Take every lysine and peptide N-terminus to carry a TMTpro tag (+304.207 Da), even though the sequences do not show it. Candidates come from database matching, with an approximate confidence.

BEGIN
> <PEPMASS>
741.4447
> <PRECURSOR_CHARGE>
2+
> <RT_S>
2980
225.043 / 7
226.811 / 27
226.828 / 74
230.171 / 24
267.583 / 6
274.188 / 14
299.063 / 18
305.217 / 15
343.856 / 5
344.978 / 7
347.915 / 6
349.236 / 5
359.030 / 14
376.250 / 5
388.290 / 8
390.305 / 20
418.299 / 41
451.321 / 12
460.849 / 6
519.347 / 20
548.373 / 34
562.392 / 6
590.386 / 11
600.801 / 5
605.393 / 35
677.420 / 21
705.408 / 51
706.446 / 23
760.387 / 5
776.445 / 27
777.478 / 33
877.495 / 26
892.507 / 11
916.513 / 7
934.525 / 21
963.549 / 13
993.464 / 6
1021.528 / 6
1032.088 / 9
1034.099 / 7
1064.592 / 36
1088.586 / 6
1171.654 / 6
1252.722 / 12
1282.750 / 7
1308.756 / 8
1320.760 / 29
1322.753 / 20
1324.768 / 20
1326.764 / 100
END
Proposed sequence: ITADATGPK
Confidence in the match: secure, 99%
PTMs: only the fixed ones; Chemical formula: C53[13C]14H114N12[15N]4O20; Precursor error: +0.1 ppm; Bonds covered: 8 of 8; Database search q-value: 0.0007; Termini: one end was not made by the enzyme; Order not shown by the fragments: none
Peak assignments: b4 = 705.408 | b1 = 418.299 | y8 = 1064.592 | y3 = 605.393 | y2 = 548.373 | y5 = 777.478 | b5 = 776.445 | b6 = 877.495 | y4 = 706.446 | a4 = 677.420 | b7 = 934.525 | a1 = 390.305 | b2 = 519.347 | intact tag = 305.217 | y7 = 963.549 | y1 = 451.321 | b3 = 590.386 | y6 = 892.507 | b7-H2O = 916.513 | a3 = 562.392

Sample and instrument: The peptides result from digestion with trypsin. The instrument used was Orbitrap Fusion Lumos.